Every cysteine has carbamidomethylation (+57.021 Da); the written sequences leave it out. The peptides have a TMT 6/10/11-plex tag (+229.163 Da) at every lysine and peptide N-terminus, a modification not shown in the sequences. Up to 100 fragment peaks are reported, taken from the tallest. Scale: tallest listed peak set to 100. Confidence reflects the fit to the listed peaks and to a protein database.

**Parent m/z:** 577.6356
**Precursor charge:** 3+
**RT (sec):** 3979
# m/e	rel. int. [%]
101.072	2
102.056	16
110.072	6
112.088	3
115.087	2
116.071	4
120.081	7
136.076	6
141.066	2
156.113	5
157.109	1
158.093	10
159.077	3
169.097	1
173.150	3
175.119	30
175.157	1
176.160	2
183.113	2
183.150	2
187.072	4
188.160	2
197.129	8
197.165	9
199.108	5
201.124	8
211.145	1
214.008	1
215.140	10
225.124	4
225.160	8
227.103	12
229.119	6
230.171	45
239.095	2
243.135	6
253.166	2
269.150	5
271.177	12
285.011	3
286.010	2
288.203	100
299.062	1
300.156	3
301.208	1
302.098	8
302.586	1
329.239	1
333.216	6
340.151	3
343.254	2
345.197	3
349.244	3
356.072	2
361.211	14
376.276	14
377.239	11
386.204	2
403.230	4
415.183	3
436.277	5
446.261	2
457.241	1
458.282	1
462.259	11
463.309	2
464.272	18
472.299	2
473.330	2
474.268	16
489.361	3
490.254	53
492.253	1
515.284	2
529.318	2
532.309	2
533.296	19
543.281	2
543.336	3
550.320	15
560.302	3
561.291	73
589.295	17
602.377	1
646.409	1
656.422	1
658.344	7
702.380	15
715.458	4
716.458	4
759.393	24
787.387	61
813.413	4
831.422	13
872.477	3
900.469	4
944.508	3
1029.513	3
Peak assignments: y1 +R (175.12), y2 +L (288.20), y3 +D (403.23), y4 +A (474.27), y5 +D (589.30), y6 +L (702.38), y7 +E (831.42), y8 +I (944.51), b1 +M (361.21), b2 +E (490.25), b3 +A (561.29), b4 +P (658.34), b5 +E (787.39), b6 +I (900.47), b7 +E (1029.51), y1-H2O (157.11), y1-NH3 (158.09), y2-NH3 (271.18), y3-NH3 (386.20), y4-NH3 (457.24), y7-H2O (813.41), b3-H2O (543.28), a1 (333.22), a2 (462.26), a3 (533.30), a5 (759.39), a6 (872.48), DA-CO internal (159.08), AP internal (169.10), DA internal (187.07), PE-CO internal (199.11), LD-CO internal (201.12), EI-CO internal (215.14), EI-H2O internal (225.12), PE internal (227.10), LD internal (229.12), EI internal (243.14), LDA internal (300.16), DAD internal (302.10), LDAD internal (415.18), imm E (102.06), imm R-NH3 (112.09), tag ion (230.17)
Top candidate: MEAPEIELDADLR
P(correct): 0.99
Molecular formula: C71[13C]4H124N17[15N]O26S
Calculated mass: 1729.8759 Da
Precursor error: +5.2 ppm
Intensity explained: 76%
Bonds covered: 12 of 12
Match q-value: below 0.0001
From protein: Titin (Ttn, A2ASS6)
Species: Mus musculus
Observed mass: 1729.885 Da
Order taken from the database: none

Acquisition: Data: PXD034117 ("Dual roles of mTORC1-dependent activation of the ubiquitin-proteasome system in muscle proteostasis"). In terms of species, the sample is from Mus musculus. Recorded for this sample: material: skeletal muscle. Cleaved with trypsin. Run on Q Exactive HF.